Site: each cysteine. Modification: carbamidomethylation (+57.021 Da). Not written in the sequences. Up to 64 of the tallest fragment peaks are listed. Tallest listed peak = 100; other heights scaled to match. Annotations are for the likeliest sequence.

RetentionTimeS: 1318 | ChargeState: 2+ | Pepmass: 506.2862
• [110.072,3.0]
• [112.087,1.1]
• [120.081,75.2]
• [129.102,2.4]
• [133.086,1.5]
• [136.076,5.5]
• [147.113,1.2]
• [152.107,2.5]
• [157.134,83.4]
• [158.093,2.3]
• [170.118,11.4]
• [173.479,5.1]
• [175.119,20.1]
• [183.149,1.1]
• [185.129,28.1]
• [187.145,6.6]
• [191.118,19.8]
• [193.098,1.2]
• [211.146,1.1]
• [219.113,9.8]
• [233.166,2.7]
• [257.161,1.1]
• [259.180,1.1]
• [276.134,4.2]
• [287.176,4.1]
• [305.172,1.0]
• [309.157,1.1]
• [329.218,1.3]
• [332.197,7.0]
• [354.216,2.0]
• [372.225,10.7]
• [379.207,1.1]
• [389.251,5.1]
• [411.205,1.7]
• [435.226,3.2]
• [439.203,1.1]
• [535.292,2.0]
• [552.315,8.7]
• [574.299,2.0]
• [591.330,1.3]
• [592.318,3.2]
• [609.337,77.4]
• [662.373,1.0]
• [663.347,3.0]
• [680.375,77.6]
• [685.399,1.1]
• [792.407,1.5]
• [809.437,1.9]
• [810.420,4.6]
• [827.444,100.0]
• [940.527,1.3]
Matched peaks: 112.087 = Imm-R-NH3; 120.081 = Imm-F; 136.076 = Imm-Y; 157.134 = a2; 158.093 = y1-NH3; 175.119 = y1; 185.129 = b2; 191.118 = int FA-CO; 219.113 = int FA; 276.134 = int FAG; 305.172 = y4(2+); 332.197 = b3; 372.225 = y2-NH3; 389.251 = y2; 435.226 = int GYK(hib); 535.292 = y3-NH3; 552.315 = y3; 591.330 = y4-H2O; 609.337 = y4; 663.347 = y5-NH3; 680.375 = y5; 810.420 = y6-NH3; 827.444 = y6; 940.527 = y7
Interpretation: AIFAGYK(hib)R
Match confidence: 90%
Molecular formula: C48H74N12O12 | Calculated mass: 1010.5549 Da | Precursor mass error: +2.9 ppm | Backbone bonds with an ion: 7 of 7 | Source protein: Large ribosomal subunit protein eL33 (Rpl35a, O55142) | Organism: Mus musculus | Measured neutral mass: 1010.558 Da | Order not shown by the fragments: none

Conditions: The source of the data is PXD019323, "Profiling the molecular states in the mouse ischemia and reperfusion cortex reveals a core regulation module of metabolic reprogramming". The origin of the sample is Mus musculus. Digestion was done with trypsin. Instrument: Q Exactive Plus; fragmentation: HCD.